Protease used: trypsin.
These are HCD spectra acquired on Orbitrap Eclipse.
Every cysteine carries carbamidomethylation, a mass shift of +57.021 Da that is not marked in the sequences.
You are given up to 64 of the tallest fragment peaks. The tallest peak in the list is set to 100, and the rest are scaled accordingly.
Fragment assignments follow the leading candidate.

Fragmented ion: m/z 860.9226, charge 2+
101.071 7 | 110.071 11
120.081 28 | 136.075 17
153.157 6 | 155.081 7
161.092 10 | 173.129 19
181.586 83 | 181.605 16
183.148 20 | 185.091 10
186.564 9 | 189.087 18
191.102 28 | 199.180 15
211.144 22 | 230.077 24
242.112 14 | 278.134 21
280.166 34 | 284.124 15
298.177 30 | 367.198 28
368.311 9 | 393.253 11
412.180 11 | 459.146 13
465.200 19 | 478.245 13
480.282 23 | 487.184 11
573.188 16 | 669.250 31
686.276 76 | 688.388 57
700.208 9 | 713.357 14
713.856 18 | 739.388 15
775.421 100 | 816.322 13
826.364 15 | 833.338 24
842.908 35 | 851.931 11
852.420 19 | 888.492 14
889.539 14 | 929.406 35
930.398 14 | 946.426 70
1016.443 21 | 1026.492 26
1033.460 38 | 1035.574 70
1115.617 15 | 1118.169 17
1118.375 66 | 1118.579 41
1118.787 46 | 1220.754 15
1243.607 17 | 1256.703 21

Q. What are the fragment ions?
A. 191.102 y2, 278.134 y3, 478.245 y5, 688.388 y7, 775.421 y8, 888.492 y9, 1035.574 y10, 230.077 b2, 459.146 b4, 573.188 b5, 686.276 b6, 833.338 b7, 946.426 b8, 1033.460 b9, 1243.607 b11, 669.250 b6-NH3, 816.322 b7-NH3, 929.406 b8-NH3, 1016.443 b9-NH3, 851.931 precursor-H2O++, 852.420 precursor-NH3++, 161.092 internal ST-CO, 183.148 internal PL-CO, 185.091 internal SP, 189.087 internal ST, 211.144 internal PL, 280.166 internal LSP-H2O, 298.177 internal LSP, 120.081 imm F

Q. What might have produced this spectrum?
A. NDNDNIFLSPLSISTA
Est. probability: 0.99